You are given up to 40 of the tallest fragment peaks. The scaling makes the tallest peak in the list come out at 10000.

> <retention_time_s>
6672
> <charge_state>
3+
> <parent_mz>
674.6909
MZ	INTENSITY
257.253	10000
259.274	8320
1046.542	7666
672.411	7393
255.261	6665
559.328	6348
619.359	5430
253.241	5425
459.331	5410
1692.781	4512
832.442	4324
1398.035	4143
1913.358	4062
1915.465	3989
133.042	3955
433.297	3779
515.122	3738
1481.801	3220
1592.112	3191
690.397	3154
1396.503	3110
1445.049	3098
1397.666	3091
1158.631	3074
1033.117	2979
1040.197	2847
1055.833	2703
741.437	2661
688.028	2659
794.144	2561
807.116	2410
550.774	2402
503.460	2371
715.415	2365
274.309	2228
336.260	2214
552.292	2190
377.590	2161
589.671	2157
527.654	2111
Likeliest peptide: [TMT6plex]-ETVIC[Carbamidomethyl]VDASQAGEGK[TMT6plex], confident, 99%
Modified residues: a TMT 6/10/11-plex tag on the N-terminus, carbamidomethylation on C5 and a TMT 6/10/11-plex tag on K15
Molecular formula: C79[13C]8H146N20[15N]2O30S
Theoretical neutral mass: 2021.0505 Da
Explained intensity: 27%
Backbone bonds with an ion: 7 of 14
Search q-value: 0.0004
Protein match: Calponin-homology (CH) domain-containing protein (MGAL_10B092334B, A0A8B6CEG0)
Location: 1792-1806
Residues whose order the peaks leave open: E1-V3, V6-D7, A8-Q10, G12-E13, G14-K15
Ion assignments:
433.297 y(2)
619.359 y(4)
690.397 y(5)
559.328 b(3)
672.411 b(4)
832.442 b(5)
1046.542 b(7)
133.042 C(cam) immonium

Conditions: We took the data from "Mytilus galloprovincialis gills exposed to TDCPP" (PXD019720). Organism of origin: Mytilus galloprovincialis. Conditions of this sample: run type: fraction series; material: gills; mixed conditions: control, solvent control (acetone) and TDCPP 10 µg/L at 7 and 28 days; extract: high pH reversed-phase peptide fraction; fraction: fraction 3. enzyme=trypsin. Data acquired on LTQ Orbitrap Elite.